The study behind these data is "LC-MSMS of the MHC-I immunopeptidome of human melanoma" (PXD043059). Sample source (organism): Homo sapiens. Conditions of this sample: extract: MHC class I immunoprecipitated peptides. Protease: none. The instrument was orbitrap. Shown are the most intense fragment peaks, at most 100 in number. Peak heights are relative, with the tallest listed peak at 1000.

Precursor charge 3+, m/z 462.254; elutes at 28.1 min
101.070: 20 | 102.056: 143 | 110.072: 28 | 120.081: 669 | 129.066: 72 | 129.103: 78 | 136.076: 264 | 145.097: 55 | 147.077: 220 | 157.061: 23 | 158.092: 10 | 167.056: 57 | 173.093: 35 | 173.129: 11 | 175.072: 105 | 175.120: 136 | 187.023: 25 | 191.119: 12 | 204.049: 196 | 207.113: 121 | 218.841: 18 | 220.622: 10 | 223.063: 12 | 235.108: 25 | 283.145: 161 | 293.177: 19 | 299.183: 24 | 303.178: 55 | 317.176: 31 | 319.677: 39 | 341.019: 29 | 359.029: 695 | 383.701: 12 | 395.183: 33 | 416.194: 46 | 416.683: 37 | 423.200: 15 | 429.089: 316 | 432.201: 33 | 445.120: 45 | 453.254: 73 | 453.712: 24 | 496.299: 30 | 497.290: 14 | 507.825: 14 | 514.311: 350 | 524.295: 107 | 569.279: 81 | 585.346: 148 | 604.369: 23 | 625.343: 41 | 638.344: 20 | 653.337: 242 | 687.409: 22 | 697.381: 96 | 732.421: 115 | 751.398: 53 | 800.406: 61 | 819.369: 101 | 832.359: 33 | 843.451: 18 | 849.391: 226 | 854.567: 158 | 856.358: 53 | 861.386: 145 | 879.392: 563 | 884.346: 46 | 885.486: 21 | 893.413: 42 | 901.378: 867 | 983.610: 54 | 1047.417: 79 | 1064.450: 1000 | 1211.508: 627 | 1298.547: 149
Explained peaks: {"y1 +R": 175.120, "y4 +PNK": 514.311, "y5 +A": 585.346, "y5++": 293.177, "y6 +F": 732.421, "b3 +RAA": 299.183, "b5 +PG": 453.254, "b6 +A": 524.295, "b7 +E": 653.337, "b8 +F": 800.406, "y1-NH3": 158.092, "y4-H2O": 496.299, "y7-H2O": 843.451, "a7": 625.343, "immonium E": 102.056, "immonium F": 120.081}
Likeliest peptide: RAAPGAEFAPNKR [firm, 99%]
Modifications: none
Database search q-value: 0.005
Species: Homo sapiens
Order not shown by the fragments: R1-A3, P4-G5, P10-K12